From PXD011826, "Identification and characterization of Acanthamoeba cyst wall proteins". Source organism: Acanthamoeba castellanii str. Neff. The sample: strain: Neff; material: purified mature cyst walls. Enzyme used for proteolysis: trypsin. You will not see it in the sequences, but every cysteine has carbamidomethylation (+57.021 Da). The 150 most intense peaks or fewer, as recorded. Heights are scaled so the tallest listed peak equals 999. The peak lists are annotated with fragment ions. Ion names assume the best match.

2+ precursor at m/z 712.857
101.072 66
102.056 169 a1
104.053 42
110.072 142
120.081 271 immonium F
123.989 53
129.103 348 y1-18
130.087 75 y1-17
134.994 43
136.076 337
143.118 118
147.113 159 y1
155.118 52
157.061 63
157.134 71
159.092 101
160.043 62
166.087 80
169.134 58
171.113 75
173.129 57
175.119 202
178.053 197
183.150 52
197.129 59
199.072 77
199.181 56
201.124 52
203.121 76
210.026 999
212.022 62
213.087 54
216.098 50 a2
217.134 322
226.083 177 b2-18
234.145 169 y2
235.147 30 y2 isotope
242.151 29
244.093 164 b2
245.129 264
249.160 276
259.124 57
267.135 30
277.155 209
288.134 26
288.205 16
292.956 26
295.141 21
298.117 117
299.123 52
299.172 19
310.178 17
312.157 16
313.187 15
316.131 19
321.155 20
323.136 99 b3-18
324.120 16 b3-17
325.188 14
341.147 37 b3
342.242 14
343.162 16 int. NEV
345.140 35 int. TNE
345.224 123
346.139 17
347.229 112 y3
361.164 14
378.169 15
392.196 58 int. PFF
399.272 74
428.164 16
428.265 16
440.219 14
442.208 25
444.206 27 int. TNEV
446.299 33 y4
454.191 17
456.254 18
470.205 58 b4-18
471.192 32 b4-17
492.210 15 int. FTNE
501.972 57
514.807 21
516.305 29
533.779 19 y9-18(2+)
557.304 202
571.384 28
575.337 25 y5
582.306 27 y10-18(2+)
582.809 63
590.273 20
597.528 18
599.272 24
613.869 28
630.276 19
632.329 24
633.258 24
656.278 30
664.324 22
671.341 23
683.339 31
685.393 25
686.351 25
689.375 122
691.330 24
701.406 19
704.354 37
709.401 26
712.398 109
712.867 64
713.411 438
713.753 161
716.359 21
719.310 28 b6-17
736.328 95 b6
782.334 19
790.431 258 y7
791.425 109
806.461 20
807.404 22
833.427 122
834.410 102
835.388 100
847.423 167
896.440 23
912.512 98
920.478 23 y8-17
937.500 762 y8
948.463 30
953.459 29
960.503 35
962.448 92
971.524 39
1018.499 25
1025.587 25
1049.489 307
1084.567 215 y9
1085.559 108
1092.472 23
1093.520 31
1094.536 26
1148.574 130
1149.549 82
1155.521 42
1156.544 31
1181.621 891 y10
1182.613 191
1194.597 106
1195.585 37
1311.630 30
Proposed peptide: ENPFFTNEVISK
Est. probability: 99%
Alternatives: none found
PTMs: none; Formula: C65H97N15O21; Monoisotopic mass: 1423.6983 Da; Share of listed intensity explained: 33%; Backbone bonds with an ion: 10 of 11; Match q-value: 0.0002; Species: Acanthamoeba castellanii; Observed mass: 1423.699 Da; Residues whose order the peaks leave open: E1-N2